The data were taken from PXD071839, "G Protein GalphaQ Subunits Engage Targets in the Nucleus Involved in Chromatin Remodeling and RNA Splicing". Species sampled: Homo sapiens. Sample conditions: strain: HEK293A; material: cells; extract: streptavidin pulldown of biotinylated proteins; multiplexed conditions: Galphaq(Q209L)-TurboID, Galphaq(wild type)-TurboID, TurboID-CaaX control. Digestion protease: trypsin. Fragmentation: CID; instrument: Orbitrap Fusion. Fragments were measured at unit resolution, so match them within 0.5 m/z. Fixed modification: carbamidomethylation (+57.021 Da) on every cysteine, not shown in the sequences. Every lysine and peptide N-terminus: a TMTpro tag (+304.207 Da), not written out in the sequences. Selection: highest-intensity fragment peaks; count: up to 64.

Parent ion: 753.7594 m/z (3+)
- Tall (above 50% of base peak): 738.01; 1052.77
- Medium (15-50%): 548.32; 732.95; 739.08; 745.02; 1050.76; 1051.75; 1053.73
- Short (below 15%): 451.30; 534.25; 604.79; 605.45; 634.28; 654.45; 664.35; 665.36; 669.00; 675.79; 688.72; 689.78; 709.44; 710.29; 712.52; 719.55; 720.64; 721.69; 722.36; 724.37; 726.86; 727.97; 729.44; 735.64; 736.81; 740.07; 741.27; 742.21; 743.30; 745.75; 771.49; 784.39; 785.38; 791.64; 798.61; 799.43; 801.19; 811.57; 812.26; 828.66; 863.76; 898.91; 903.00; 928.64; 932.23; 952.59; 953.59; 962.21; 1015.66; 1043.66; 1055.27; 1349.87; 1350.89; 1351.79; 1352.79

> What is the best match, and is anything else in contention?
KATWIGASGDQTFLR, 0.95

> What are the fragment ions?
y5 664.35, y10 1051.75, y12 1350.89, b1 738.01, b7^2 669.00, b8^2 712.52, b9^2 741.27, b10^2 798.61, b2-NH3 791.64, b1+i 739.08